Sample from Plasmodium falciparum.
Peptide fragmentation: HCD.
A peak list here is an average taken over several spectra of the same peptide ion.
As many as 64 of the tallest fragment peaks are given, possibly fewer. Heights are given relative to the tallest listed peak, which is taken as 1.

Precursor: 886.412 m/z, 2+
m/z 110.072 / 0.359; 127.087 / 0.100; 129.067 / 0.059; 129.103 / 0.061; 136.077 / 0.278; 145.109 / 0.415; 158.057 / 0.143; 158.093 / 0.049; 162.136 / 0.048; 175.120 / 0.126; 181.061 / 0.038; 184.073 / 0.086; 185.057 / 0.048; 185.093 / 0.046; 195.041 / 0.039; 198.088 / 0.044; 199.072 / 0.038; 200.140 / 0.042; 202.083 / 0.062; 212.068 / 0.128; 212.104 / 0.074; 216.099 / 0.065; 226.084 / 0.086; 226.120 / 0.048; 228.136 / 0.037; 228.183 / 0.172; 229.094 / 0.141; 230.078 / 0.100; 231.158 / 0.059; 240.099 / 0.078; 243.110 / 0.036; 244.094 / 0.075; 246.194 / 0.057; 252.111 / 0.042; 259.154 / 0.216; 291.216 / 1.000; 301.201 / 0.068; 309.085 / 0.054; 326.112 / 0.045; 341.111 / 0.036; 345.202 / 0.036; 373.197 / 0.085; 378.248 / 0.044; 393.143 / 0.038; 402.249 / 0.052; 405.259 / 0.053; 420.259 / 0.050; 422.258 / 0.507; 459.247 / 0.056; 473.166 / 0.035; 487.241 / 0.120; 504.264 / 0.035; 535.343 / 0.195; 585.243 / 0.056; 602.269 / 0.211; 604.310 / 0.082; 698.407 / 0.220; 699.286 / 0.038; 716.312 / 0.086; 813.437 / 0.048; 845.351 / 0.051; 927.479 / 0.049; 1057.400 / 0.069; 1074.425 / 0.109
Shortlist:
* (+144.10)-NNNDNENDYLMK(+144.10), 99%
Mods: an iTRAQ 4-plex tag on the N-terminus and an iTRAQ 4-plex tag on K12 | Formula: C67[13C]6H114N20[15N]2O27S | Monoisotopic mass: 1770.8086 Da | Explained intensity: 64% | Backbone bonds with an ion: 11 of 11 | Residues whose order the peaks leave open: none
Fragment matches:
m/z 110.072 / 0.359 [unknown]; 127.087 / 0.100 [unknown]; 129.067 / 0.059 [unknown]; 129.103 / 0.061 [unknown]; 136.077 / 0.278 [imm(Y)]; 145.109 / 0.415 [whole tag]; 158.057 / 0.143 [unknown]; 158.093 / 0.049 [unknown]; 162.136 / 0.048 [unknown]; 175.120 / 0.126 [unknown]; 181.061 / 0.038 [unknown]; 184.073 / 0.086 [unknown]; 185.057 / 0.048 [unknown]; 185.093 / 0.046 [unknown]; 195.041 / 0.039 [unknown]; 198.088 / 0.044 [unknown]; 199.072 / 0.038 [unknown]; 200.140 / 0.042 [unknown]; 202.083 / 0.062 [internal ND-CO]; 212.068 / 0.128 [unknown]; 212.104 / 0.074 [unknown]; 216.099 / 0.065 [internal NE-CO]; 226.084 / 0.086 [internal NE-H2O]; 226.120 / 0.048 [unknown]; 228.136 / 0.037 [unknown]; 228.183 / 0.172 [unknown]; 229.094 / 0.141 [internal NN]; 230.078 / 0.100 [internal ND]; 231.158 / 0.059 [a1]; 240.099 / 0.078 [unknown]; 243.110 / 0.036 [unknown]; 244.094 / 0.075 [internal NE]; 246.194 / 0.057 [unknown]; 252.111 / 0.042 [unknown]; 259.154 / 0.216 [b1]; 291.216 / 1.000 [y1]; 301.201 / 0.068 [unknown]; 309.085 / 0.054 [unknown]; 326.112 / 0.045 [unknown]; 341.111 / 0.036 [unknown]; 345.202 / 0.036 [a2]; 373.197 / 0.085 [b2]; 378.248 / 0.044 [unknown]; 393.143 / 0.038 [internal NDY]; 402.249 / 0.052 [unknown]; 405.259 / 0.053 [unknown]; 420.259 / 0.050 [unknown]; 422.258 / 0.507 [y2]; 459.247 / 0.056 [a3]; 473.166 / 0.035 [internal NDNE]; 487.241 / 0.120 [b3]; 504.264 / 0.035 [unknown]; 535.343 / 0.195 [y3]; 585.243 / 0.056 [b4-NH3]; 602.269 / 0.211 [b4]; 604.310 / 0.082 [unknown]; 698.407 / 0.220 [y4]; 699.286 / 0.038 [b5-NH3]; 716.312 / 0.086 [b5]; 813.437 / 0.048 [y5]; 845.351 / 0.051 [b6]; 927.479 / 0.049 [y6]; 1057.400 / 0.069 [b8-NH3]; 1074.425 / 0.109 [b8]